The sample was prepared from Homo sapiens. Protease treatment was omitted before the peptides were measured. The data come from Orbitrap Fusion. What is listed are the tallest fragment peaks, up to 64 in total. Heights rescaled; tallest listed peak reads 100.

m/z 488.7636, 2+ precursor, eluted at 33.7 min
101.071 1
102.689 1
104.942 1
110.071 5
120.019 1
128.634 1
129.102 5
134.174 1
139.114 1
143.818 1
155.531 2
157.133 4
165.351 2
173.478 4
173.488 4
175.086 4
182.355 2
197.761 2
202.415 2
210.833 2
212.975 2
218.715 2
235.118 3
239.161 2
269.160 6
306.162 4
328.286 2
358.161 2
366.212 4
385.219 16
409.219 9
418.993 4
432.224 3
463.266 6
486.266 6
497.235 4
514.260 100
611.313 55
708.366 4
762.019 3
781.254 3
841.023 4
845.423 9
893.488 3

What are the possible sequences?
{"RLDEPPHI": "high, 98%"}

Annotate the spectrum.
y2+ 269.160, y3+ 366.212, y4+ 463.266, b3+ 385.219, b4+ 514.260, b5+ 611.313, b5++ 306.162, b6+ 708.366, b7+ 845.423, b4-NH3+ 497.235, a4+ 486.266, internal PH 235.118, internal LDE 358.161, imm(H) 110.071

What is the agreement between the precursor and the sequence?
Calculated m/z: 488.7642; error: -1.2 ppm.

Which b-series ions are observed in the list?
b3, b4, b5, b6 and b7.

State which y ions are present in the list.
y2, y3 and y4.

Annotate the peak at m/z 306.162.
You are looking at b5++ at m/z 306.162, which corresponds to the first 5 residues (RLDEP), charge 2+.